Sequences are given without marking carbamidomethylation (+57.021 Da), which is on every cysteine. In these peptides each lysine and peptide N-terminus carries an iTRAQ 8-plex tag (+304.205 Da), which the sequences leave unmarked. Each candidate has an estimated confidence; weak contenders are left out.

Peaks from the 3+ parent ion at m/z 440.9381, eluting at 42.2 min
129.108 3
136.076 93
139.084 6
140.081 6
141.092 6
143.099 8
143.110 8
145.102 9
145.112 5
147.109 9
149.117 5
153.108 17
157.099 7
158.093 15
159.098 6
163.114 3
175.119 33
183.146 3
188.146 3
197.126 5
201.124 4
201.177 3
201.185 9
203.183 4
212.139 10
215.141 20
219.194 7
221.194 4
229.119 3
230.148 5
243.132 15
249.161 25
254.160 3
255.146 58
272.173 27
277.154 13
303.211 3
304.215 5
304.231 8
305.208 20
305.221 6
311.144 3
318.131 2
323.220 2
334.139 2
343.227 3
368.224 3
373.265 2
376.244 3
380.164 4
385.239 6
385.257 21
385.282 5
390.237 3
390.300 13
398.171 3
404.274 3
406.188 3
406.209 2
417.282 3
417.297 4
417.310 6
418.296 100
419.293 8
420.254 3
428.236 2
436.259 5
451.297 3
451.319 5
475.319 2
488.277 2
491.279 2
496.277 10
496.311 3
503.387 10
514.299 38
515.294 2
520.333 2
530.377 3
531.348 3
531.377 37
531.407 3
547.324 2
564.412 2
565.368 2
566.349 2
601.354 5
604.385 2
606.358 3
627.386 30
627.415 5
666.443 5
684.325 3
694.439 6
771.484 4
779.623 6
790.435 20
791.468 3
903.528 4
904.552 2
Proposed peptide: ILYLEIPR (prob. 99%)
Modified residues: only the fixed ones
Intensity explained: 62%
Cleavages seen: 7 of 7
Protein match: PNK FHA domain-containing protein (PNKP, A0ABI7Z854)
Location: 263-270
Species: Felis catus
Measured neutral mass: 1319.792 Da
Stretches of unproven order: none
Identified fragments: 418.296: b1 | 136.076: imm(Y) | 255.146: y2-NH3 | 514.299: y4 | 531.377: b2 | 175.119: y1 | 627.386: y5 | 272.173: y2 | 249.161: internal LY-CO | 385.257: y3 | 215.141: internal LE-CO | 790.435: y6 | 158.093: y1-NH3 | 243.132: internal LE | 390.300: a1 | 277.154: internal LY | 503.387: a2 | 694.439: b3 | 666.443: a3 | 903.528: y7 | 254.160: y2-H2O | 368.224: y3-NH3 | 390.237: internal LYL

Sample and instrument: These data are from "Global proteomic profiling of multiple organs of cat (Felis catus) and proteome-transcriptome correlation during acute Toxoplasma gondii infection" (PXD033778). Sample species: Felis catus. The sample: time: 7 days post-infection. Peptides were generated by digestion with trypsin. Measurements were performed with TripleTOF 5600 as the instrument.